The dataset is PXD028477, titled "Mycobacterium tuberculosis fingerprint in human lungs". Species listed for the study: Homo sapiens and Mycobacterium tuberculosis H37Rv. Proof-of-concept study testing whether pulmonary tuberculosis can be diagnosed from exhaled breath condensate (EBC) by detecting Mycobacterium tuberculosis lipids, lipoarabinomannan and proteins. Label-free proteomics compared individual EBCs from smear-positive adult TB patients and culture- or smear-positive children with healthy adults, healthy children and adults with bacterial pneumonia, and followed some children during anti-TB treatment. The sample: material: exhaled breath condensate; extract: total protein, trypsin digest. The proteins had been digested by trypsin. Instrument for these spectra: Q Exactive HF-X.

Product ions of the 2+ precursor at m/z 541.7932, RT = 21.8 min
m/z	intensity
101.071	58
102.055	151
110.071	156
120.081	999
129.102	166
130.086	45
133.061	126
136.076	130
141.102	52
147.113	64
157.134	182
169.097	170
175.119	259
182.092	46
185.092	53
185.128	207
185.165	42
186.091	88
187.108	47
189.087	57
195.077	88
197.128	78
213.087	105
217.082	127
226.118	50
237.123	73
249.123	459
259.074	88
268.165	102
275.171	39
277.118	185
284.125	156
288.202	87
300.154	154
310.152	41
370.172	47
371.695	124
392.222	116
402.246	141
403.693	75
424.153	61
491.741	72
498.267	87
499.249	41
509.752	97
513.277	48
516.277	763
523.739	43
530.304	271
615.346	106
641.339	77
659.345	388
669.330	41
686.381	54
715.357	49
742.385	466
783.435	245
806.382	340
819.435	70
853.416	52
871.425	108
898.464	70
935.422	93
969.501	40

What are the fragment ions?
{"y_1-18": 129.102, "y_1-17": 130.086, "y_1": 147.113, "a_2": 157.134, "b_2": 185.128, "internal-PAV": 268.165, "internal-ADP": 284.125, "b_3": 300.154, "internal-PGTN": 370.172, "y_8^2+": 392.222, "y_5-18": 498.267, "y_5-17": 499.249, "y_5": 516.277, "y_6": 615.346, "y_7": 686.381, "y_8": 783.435, "y_9": 898.464, "y_10": 969.501}

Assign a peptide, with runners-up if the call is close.
LADPAVPGTNK
Confidence: good
Probably mixed in: FEM[+15.9949]EQNLR, charge 2, m/z 541.75; its peaks: y_1 175.119, b_2 277.118, y_2 288.202, y_3 402.246, b_3 424.153, y_4 530.304, y_5 659.345, y_6 806.382, y_7 935.422